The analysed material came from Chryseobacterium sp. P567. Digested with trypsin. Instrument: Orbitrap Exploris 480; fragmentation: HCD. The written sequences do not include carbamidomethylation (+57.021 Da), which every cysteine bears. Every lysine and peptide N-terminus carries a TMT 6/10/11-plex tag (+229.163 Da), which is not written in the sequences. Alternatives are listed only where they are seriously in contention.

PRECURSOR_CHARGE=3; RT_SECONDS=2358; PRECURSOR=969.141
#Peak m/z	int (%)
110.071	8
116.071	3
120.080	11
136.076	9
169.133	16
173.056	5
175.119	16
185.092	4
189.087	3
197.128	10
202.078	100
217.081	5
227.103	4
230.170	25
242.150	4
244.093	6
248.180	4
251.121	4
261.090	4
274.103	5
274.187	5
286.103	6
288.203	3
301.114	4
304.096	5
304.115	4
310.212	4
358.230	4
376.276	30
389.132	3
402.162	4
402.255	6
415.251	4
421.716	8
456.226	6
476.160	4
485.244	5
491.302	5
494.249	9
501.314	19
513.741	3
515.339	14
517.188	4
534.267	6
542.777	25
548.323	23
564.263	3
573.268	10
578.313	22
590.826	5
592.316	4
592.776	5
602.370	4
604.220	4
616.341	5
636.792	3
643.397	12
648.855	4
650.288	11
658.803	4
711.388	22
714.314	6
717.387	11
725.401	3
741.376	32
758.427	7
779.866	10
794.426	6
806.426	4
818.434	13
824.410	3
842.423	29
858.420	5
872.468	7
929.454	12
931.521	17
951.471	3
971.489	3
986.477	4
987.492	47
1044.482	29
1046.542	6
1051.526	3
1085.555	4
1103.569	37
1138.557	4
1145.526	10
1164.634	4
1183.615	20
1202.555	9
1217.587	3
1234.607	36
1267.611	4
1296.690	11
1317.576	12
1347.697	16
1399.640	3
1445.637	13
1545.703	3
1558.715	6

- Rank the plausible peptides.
  TAIQDNDPVIFMESEQM(+15.99)YGDK - secure, 98%

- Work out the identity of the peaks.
  987.492 is b7; 376.276 is y1; 230.170 is whole tag; 548.323 is y3; 711.388 is y4; 1183.615 is b9; 515.339 is b3; 643.397 is b4; 120.080 is immonium F; 1296.690 is b10; 1202.555 is y8; 136.076 is immonium Y; 758.427 is b5; 872.468 is b6; 794.426 is y5-CH4SO; 402.255 is b2; 592.776 is y8-H2O++; 491.302 is y2; 858.420 is y5; 1138.557 is y8-CH4SO; 986.477 is y6; 310.212 is internal PVI; 1545.703 is y11-CH4SO; 1051.526 is y7-CH4SO
Apparently also in the isolation window: GAGYYTSDTGNQLIMGDLTTDNLVR (3+, m/z 968.81): 175.119 is y1; 274.187 is y2; 358.230 is b2; 415.251 is b3; 501.314 is y4; 578.313 is b4; 616.341 is y5; 717.387 is y6; 741.376 is b5; 818.434 is y7; 842.423 is b6; 929.454 is b7; 931.521 is y8; 1044.482 is b8; 1046.542 is y9; 1103.569 is y10; 1145.526 is b9; 1234.607 is y11; 1347.697 is y12